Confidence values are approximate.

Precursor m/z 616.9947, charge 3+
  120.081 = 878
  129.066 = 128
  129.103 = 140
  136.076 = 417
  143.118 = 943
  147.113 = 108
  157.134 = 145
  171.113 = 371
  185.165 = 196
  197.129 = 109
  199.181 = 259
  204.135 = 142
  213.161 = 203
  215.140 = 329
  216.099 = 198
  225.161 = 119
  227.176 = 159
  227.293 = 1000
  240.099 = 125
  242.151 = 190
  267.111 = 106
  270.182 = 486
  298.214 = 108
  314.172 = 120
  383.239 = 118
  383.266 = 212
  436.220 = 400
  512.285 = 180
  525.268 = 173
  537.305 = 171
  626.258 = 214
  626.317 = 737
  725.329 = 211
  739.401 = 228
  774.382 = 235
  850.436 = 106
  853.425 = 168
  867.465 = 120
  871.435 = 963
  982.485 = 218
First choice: EIALQQALDQITSSFGK
Probability: 99%
Also possible: none in contention
Mods: none
Molecular formula: C81H133N21O28
Calculated mass: 1847.9629 Da
Intensity explained: 31%
Backbone bonds with an ion: 8 of 16
Observed mass: 1847.962 Da
Order taken from the database: E1-A3, L4-L8, S13-F15
Fragment annotation: y1 (147.113) | y2 (204.135) | y5 (525.268) | y6 (626.317) | y7 (739.401) | y8 (867.465) | y9 (982.485) | b3 (314.172) | y1-18 (129.103) | y8-17 (850.436) | b5-18 (537.305) | a2 (215.140) | internal IAL (298.214) | imm. F (120.081)

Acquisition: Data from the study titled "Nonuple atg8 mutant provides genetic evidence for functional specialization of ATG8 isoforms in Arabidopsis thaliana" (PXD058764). organism=Arabidopsis thaliana. Sample details: strain: Col-0; material: seedlings, 7-day-old; extract: streptavidin pull-down of biotinylated proteins, on-bead trypsin digest. Proteins were subjected to digestion with trypsin. Instrument: Orbitrap Exploris 480, HCD.